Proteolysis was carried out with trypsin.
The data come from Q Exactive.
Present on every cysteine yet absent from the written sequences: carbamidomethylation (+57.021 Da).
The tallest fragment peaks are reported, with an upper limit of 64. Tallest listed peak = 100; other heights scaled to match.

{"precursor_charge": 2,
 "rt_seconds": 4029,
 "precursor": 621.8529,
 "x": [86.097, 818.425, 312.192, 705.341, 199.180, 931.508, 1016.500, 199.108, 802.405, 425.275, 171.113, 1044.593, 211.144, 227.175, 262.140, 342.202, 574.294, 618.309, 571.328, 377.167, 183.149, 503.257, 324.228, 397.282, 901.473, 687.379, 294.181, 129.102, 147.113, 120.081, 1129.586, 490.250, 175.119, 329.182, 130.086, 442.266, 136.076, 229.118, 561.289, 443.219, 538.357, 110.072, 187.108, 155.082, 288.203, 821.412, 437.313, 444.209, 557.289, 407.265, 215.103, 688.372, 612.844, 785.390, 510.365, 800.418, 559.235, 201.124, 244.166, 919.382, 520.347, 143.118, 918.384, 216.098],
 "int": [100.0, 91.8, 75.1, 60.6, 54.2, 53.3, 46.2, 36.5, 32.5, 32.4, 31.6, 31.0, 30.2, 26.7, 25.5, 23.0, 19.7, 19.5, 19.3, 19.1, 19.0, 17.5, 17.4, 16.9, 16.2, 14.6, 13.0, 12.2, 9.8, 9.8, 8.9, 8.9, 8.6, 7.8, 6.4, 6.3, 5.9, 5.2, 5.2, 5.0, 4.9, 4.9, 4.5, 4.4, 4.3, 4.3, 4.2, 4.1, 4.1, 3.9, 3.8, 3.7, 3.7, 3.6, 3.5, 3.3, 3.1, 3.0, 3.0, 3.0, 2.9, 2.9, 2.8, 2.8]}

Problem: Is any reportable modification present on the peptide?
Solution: No, none.

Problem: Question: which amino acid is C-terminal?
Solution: Lysine, symbol K.

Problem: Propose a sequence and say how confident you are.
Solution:
- TPLIISGAIDDK - 0.99

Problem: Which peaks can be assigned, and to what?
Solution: 86.097 immonium L/I; 818.425 y(8)+; 312.192 b(3)+; 705.341 y(7)+; 931.508 y(9)+; 199.108 b(2)+; 425.275 b(4)+; 171.113 a(2)+; 1044.593 y(10)+; 211.144 internal PL; 262.140 y(2)+; 618.309 y(6)+; 571.328 y(11)++; 377.167 y(3)+; 183.149 internal PL-CO; 324.228 internal PLI; 397.282 a(4)+; 294.181 b(3)-H2O+; 129.102 y(1)-H2O+; 147.113 y(1)+; 490.250 y(4)+; 329.182 internal ISGA; 130.086 y(1)-NH3+; 229.118 internal ID; 561.289 y(5)+; 538.357 b(5)+; 437.313 internal PLII; 407.265 b(4)-H2O+; 612.844 precursor-H2O++; 510.365 a(5)+; 800.418 y(8)-H2O+; 201.124 internal IS; 520.347 b(5)-H2O+; 216.098 internal SGA
Probably mixed in: ILDVDLAGAAER, charge 2, m/z 621.84; its peaks: 175.119 y(1)+; 227.175 b(2)+; 342.202 b(3)+; 503.257 y(5)+; 574.294 y(6)+; 687.379 y(7)+; 802.405 y(8)+; 901.473 y(9)+; 1016.500 y(10)+; 1129.586 y(11)+